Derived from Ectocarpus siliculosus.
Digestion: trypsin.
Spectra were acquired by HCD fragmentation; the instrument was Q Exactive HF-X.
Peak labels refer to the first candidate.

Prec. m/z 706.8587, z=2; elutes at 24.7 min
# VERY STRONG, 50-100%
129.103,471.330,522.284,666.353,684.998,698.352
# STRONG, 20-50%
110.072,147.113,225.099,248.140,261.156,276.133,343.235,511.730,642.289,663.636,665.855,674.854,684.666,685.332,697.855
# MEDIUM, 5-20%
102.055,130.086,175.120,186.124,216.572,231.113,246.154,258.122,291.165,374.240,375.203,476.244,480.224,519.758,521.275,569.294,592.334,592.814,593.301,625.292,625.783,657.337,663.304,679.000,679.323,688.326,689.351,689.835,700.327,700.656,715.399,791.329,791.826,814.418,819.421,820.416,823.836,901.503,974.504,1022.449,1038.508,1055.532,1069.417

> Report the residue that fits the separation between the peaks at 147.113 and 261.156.
The two peaks differ by 114.043; this matches asparagine (N), residue mass 114.043.

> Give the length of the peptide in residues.
A total of 12 residues.

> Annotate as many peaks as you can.
y1 (147.113), y2 (261.156), y3 (374.240), y4 (521.275), y7 (814.418), y8 2+ (476.244), y9 (1038.508), y9 2+ (519.758), y10 2+ (569.294), b2 (276.133), b3 (375.203), y1-H2O (129.103), y1-NH3 (130.086), b2-H2O (258.122), b9-NH3 (1022.449), b9-NH3 2+ (511.730), b11-NH3 2+ (625.292), a2 (248.140), precursor-CH4SO 2+ (674.854), precursor-H2O 2+ (697.855), precursor-NH3 2+ (698.352), imm. H (110.072)

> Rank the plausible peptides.
QFVSHGHVM(+15.99)INK, very high, 99%

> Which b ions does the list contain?
b2 and b3.

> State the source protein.
Small ribosomal subunit protein uS4c (rps4, D1J700), residues 107 to 118.